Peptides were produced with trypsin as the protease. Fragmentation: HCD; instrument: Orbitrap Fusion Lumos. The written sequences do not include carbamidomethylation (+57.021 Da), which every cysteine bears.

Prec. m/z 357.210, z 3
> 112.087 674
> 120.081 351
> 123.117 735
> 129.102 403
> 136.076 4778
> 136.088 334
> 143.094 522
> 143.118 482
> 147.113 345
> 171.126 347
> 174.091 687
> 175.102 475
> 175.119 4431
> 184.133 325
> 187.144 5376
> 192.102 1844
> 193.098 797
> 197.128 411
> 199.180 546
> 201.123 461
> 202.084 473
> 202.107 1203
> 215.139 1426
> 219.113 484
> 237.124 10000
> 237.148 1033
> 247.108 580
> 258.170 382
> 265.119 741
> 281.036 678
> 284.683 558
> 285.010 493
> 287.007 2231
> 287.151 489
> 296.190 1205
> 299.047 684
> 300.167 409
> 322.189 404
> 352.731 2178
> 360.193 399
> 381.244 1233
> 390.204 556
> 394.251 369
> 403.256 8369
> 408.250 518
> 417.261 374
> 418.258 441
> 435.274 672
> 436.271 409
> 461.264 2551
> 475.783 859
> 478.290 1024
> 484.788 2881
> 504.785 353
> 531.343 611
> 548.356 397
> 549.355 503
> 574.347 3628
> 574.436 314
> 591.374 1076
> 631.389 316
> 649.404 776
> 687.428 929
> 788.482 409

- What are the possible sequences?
  TYTLIFRR, almost certain

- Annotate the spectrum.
  y1 175.12, y3 478.29, y4 591.37, y4++ 296.19, y5++ 352.73, y6++ 403.26, y7++ 484.79, b2 265.12, y3-NH3 461.26, y4-NH3 574.35, y5-NH3 687.43, y6-NH3 788.48, y6-H2O++ 394.25, y7-H2O++ 475.78, b2-H2O 247.11, a2 237.12, TL-CO internal 187.14, TL-H2O internal 197.13, TL internal 215.14, IFR internal 417.26, imm(R-NH3) 112.09, imm(F) 120.08, imm(Y) 136.08

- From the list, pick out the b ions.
  b2.

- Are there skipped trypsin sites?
  Cleavage was missed after R7, for a total of 1.